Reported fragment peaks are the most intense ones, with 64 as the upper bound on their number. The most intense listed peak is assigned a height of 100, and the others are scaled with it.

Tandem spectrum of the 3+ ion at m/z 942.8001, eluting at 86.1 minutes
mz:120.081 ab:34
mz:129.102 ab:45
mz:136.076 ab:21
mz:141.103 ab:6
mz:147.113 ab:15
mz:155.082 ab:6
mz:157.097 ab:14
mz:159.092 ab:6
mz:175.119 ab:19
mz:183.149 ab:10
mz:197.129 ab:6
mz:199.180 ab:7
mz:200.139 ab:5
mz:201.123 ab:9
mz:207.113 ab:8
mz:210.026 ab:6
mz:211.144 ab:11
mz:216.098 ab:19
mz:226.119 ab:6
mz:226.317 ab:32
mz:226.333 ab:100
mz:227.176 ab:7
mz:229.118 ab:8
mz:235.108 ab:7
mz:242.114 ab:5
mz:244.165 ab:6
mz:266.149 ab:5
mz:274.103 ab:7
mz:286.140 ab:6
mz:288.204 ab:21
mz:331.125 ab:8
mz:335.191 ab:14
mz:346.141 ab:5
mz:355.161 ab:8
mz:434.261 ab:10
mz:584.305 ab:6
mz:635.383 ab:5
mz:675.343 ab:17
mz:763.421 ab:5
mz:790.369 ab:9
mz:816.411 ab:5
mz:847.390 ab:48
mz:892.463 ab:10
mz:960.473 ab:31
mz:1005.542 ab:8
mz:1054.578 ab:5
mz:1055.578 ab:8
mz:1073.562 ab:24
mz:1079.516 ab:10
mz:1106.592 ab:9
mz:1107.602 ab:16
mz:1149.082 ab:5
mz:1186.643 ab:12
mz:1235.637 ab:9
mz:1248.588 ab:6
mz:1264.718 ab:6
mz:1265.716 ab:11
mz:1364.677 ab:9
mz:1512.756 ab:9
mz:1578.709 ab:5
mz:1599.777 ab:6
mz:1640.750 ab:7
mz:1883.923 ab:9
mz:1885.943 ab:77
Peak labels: {"175.119": "y1 +R", "288.204": "y2 +L", "675.343": "y6", "790.369": "y7 +D", "847.390": "y8 +G", "960.473": "y9 +L", "1073.562": "y10 +L", "1186.643": "y11 +I", "216.098": "b2 +NT", "331.125": "b3 +D", "1640.750": "b14", "1079.516": "b9-H2O", "120.081": "imm. F", "136.076": "imm. Y"}
What it could be:
* NTDYFSQLKDNSNIILLGDSQGDLR, 90%
Modifications: none
Mass error: -1.7 ppm
Matched intensity: 32%
Bond coverage: 10 of 24
Observed mass: 2825.378 Da
Order not shown by the fragments: N1-T2, Y4-I14, S20-D23
Looks chimeric with: VGESFEETLEETVVSTK, charge 2, m/z 942.46; its peaks: y1 147.113, b2 157.097, b3 286.140, y3 335.191, y4 434.261, y7 763.421, y8 892.463, y9 1005.542, y10 1106.592, y11 1235.637, y12 1364.677

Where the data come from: Sample organism: Rattus norvegicus. Recorded for this sample: strain: Brown Norway; material: visual cortex; treatment: orchiectomy. Protease: trypsin. MS/MS acquired on Orbitrap Exploris 480.